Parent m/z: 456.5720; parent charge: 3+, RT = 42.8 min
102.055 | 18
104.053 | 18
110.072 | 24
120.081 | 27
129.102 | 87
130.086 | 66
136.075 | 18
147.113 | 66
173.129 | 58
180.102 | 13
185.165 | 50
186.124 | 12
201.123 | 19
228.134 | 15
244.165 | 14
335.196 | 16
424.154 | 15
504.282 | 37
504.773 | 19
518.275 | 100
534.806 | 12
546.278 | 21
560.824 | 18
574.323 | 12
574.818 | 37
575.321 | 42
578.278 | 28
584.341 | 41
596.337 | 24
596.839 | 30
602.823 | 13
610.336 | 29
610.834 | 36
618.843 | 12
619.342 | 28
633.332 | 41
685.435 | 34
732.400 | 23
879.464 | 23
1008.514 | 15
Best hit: VLM(ox)EFVENSRK
Confidence: 99%
Mods: oxidation on M3; Elemental formula: C59H98N16O19S; Error: +2.0 ppm; Protein match: Choline transporter-like protein 1 (Slc44a1, Q6X893); Residues: 620-630; Residues whose order the peaks leave open: V1-L2, N8-R10
Annotation: [(129.102, "y1-H2O"), (130.086, "y1-NH3"), (147.113, "y1"), (185.165, "a2"), (633.332, "y5"), (504.282, "y4"), (578.278, "y9²⁺"), (120.081, "imm. F"), (879.464, "y7"), (732.400, "y6"), (546.278, "y9-CH4SO²⁺"), (104.053, "imm. M"), (102.055, "imm. E"), (1008.514, "y8"), (424.154, "M(ox)EF internal")]

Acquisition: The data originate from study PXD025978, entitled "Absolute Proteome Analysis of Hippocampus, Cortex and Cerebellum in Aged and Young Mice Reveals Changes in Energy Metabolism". In terms of species, the sample is from Mus musculus. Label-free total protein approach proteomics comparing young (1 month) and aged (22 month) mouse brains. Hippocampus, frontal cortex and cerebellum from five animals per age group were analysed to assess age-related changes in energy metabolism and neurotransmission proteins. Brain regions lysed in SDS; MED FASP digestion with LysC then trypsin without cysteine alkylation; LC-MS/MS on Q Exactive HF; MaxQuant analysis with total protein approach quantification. Sample conditions: strain: C57BL/10J; extract: SDS lysate, MED FASP LysC and trypsin digest. Protein digestion was performed with trypsin. The spectra come from Q Exactive HF, and fragmentation was by HCD.